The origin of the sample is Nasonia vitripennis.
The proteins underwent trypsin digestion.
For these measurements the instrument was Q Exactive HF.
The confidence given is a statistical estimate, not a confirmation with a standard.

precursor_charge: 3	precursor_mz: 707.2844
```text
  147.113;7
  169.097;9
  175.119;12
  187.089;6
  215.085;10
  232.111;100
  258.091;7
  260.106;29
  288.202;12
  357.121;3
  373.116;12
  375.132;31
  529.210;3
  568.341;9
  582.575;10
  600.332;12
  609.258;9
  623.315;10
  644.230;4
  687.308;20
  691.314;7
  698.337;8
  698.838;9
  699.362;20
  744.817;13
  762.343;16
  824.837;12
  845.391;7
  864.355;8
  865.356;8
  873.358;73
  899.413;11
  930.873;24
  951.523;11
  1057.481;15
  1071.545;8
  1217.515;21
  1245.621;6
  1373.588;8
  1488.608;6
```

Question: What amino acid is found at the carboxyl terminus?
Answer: Arginine [R].

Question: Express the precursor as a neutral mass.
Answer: Result 2118.831 Da; calc: (m/z − 1.00728) × 3.

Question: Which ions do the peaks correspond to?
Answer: 175.119 is y1; 288.202 is y2; 691.314 is y5; 762.343 is y6; 899.413 is y7; 1057.481 is y9; 1217.515 is y10; 609.258 is y10 2+; 1373.588 is y12; 687.308 is y12 2+; 1488.608 is y13; 744.817 is y13 2+; 824.837 is y14 2+; 873.358 is y15 2+; 582.575 is y15 3+; 930.873 is y16 2+; 260.106 is b2; 375.132 is b3; 864.355 is y15-H2O 2+; 357.121 is b3-H2O; 232.111 is a2; 258.091 is int. PC(+57.02); 373.116 is int. DPC(+57.02); 529.210 is int. PC(+57.02)DGV

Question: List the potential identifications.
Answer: C(+57.02)VDPC(+57.02)DGVC(+57.02)GTHANC(+57.02)ELR [99%]